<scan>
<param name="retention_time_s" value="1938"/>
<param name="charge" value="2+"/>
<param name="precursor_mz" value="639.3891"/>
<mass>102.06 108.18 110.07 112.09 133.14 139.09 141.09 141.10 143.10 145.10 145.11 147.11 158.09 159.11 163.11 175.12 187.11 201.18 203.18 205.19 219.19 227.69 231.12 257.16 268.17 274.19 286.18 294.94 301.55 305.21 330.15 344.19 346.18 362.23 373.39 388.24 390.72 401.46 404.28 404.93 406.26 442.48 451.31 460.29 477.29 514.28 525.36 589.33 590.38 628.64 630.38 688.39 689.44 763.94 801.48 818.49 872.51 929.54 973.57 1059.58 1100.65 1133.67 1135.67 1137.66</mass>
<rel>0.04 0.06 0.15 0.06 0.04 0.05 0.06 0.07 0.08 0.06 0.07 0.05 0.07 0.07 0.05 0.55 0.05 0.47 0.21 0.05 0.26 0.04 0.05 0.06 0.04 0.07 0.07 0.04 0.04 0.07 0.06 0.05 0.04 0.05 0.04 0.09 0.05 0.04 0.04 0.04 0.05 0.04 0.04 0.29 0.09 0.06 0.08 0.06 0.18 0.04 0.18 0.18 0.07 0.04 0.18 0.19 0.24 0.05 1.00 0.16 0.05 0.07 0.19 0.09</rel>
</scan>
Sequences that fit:
- [iTRAQ8plex]-TALVEVSVR [confident, 99%]
Modified residues: an iTRAQ 8-plex tag on the N-terminus
Chemical formula: C49[13C]7H100N15[15N]O17
Calculated monoisotopic mass: 1276.7658 Da
Precursor error: -1.6 ppm
Explained intensity: 39%
Bond coverage: 7 of 8
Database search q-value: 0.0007
Residues whose order the peaks leave open: V6-S7
Fragment matches:
- immonium E, 102.06
- immonium R-NH3, 112.09
- y1-NH3, 158.09
- y1, 175.12
- y2-NH3, 257.16
- int(VSV-H2O), 268.17
- y2, 274.19
- int(VSV), 286.18
- tag ion, 305.21
- y3-NH3, 344.19
- b1, 406.26
- y4, 460.29
- b2, 477.29
- y5, 589.33
- b3, 590.38
- parent-H2O(2+), 630.38
- y6, 688.39
- b4, 689.44
- y7, 801.48
- b5, 818.49
- y8, 872.51

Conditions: Organism: Prorocentrum donghaiense. Sample details: material: cells; medium: K medium in filtered seawater (30 psu); itraq mix: 19, 22, 25 and 28 °C, two biological replicates each. Proteolytic enzyme: trypsin. Run on Q Exactive, fragmented with HCD.